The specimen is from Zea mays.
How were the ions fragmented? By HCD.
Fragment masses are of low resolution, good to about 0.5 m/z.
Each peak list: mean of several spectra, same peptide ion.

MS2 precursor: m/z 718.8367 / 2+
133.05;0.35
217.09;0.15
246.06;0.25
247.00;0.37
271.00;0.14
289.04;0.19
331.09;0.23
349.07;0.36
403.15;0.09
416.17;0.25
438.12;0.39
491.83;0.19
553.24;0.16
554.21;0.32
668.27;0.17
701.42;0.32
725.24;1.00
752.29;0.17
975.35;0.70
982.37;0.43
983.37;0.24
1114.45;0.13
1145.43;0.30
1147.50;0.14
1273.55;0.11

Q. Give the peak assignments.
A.
* 725.24 = y(6)
* 975.35 = y(8)
* 982.37 = b(9)-NH3
* 438.12 = y(3)
* 349.07 = b(3)
* 1145.43 = y(10)
* 983.37 = b(9)-NH3 M+1
* 331.09 = b(3)-H2O
* 289.04 = y(2)-H2O
* 668.27 = y(5)
* 752.29 = b(7)-NH3
* 1273.55 = b(11)-NH3

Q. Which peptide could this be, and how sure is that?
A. QYGIHLGTEMC(cam)K
Confidence in the match: secure

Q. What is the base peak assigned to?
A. Identity of m/z 725.24: y(6) - the last 6 residues (GTEMCK), charge 1+.

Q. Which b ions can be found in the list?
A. b3.

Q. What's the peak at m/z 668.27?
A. m/z 668.27, ion y(5), the last 5 residues (TEMCK), charge 1+.